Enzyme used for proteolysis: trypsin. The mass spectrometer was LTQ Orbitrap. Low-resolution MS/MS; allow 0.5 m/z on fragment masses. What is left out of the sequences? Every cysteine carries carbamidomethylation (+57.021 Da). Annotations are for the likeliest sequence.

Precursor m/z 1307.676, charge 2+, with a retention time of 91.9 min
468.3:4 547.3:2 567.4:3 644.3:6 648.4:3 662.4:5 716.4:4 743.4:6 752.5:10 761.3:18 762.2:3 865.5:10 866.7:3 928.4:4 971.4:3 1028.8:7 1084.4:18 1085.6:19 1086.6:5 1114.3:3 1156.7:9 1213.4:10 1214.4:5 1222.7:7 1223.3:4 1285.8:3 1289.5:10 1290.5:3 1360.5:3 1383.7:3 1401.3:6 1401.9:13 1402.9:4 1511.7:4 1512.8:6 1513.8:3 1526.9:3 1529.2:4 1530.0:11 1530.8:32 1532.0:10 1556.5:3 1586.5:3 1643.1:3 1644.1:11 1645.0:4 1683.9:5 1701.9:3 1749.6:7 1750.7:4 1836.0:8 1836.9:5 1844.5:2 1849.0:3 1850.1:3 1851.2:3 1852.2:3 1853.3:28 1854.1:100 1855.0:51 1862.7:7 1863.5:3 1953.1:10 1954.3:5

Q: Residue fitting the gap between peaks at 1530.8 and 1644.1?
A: The match is leucine or isoleucine (L/I): gap 113.3, residue mass 113.1.

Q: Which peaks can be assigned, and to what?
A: 468.3 y4, 547.3 b5, 567.4 y5, 644.3 b6-H2O, 662.4 b6, 743.4 b7-H2O, 752.5 y7, 761.3 b7, 762.2 b7 13C, 865.5 y8, 866.7 y8 13C, 971.4 b9, 1028.8 y9, 1084.4 b10, 1085.6 y10, 1086.6 y10 13C, 1156.7 y11, 1213.4 b11, 1214.4 b11 13C, 1383.7 y14-H2O, 1401.9 y14, 1402.9 y14 13C, 1511.7 b15-H2O, 1512.8 y15-H2O, 1530.0 b15, 1530.8 y15, 1532.0 y15 13C, 1644.1 y16, 1645.0 y16 13C, 1836.0 y18-H2O, 1854.1 y18, 1855.0 y18 13C, 1953.1 y19, 1954.3 y19 13C

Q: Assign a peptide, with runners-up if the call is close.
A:
1. MCLAADVPLIESGTAGYLGQVTTIK[Label:13C(6)] (0.99)